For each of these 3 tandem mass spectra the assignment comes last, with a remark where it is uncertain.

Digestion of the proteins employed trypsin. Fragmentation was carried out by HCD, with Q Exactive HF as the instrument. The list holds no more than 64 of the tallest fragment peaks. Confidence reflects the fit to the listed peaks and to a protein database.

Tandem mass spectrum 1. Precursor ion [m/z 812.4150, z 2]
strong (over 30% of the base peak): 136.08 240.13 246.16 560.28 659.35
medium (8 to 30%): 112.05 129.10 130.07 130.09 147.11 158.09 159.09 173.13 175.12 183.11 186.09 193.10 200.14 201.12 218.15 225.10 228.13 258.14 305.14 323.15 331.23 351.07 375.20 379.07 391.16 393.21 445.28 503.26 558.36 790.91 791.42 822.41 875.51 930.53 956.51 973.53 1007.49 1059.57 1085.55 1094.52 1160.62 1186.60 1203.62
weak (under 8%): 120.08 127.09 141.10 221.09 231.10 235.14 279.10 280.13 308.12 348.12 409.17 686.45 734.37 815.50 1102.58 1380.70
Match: unknown

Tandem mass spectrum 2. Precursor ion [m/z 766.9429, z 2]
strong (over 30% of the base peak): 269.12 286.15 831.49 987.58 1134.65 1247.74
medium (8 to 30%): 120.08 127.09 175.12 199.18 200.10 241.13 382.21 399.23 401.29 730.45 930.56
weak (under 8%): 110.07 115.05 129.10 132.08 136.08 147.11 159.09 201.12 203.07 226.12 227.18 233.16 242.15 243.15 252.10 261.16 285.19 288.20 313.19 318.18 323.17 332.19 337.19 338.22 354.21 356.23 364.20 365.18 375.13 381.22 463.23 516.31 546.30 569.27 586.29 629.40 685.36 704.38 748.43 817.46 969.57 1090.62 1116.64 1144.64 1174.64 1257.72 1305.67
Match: NK[Carbamyl]LFGVTTLDIIR
Probability: 90%
Modified residues: carbamylation on K2
Calculated mass: 1531.8722 Da
Mass error: -0.6 ppm
Intensity explained: 79%
Cleavages seen: 11 of 12
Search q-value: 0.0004
Identified fragments: 1134.65 [y(10)] | 987.58 [y(9)] | 286.15 [b(2)] | 1247.74 [y(11)] | 831.49 [y(7)] | 269.12 [b(2)-NH3] | 399.23 [b(3)] | 382.21 [b(3)-NH3] | 401.29 [y(3)] | 930.56 [y(8)] | 199.18 [internal II-CO] | 175.12 [y(1)] | 730.45 [y(6)] | 120.08 [immonium F] | 227.18 [internal II] | 516.31 [y(4)] | 629.40 [y(5)] | 288.20 [y(2)] | 1116.64 [y(10)-H2O] | 381.22 [b(3)-H2O] | 233.16 [internal LF-CO] | 969.57 [y(9)-H2O] | 201.12 [internal VT] | 285.19 [internal K[Carbamyl]L] | 685.36 [b(6)-NH3] | 261.16 [internal LF] | 586.29 [b(5)-NH3] | 546.30 [b(4)] | 318.18 [internal LFG]

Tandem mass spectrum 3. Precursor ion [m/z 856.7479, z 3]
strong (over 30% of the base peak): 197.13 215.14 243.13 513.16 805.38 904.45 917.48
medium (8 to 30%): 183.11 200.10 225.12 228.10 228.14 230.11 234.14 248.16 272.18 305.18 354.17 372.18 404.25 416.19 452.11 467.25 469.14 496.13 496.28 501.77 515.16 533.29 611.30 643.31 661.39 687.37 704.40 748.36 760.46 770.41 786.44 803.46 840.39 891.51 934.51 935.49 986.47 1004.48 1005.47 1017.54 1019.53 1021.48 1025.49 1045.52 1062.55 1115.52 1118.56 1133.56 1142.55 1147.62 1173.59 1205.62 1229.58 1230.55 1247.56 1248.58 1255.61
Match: EIELEDKFENMGAQMVK[Carbamyl]EVASK
Probability: 90%
Modified residues: carbamylation on K17
Calculated mass: 2567.2247 Da
Mass error: -1.1 ppm
Intensity explained: 51%
Cleavages seen: 13 of 21
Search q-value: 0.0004
Identified fragments: 215.14 [a(2)] | 917.48 [y(8)-NH3] | 243.13 [b(2)] | 305.18 [y(3)] | 234.14 [y(2)] | 934.51 [y(8)] | 372.18 [b(3)] | 803.46 [y(7)] | 533.29 [y(5)] | 354.17 [b(3)-H2O] | 1133.56 [b(9)] | 225.12 [b(2)-H2O] | 404.25 [y(4)] | 1229.58 [b(10)-H2O] | 704.40 [y(6)] | 687.37 [y(6)-NH3] | 786.44 [y(7)-NH3] | 1247.56 [b(10)] | 1115.52 [b(9)-H2O] | 1045.52 [y(9)-NH3] | 467.25 [b(4)-H2O] | 1004.48 [b(8)] | 1062.55 [y(9)] | 1230.55 [b(10)-NH3] | 1173.59 [y(11)-NH3] | 986.47 [b(8)-H2O] | 840.39 [b(7)-NH3] | 200.10 [internal AQ]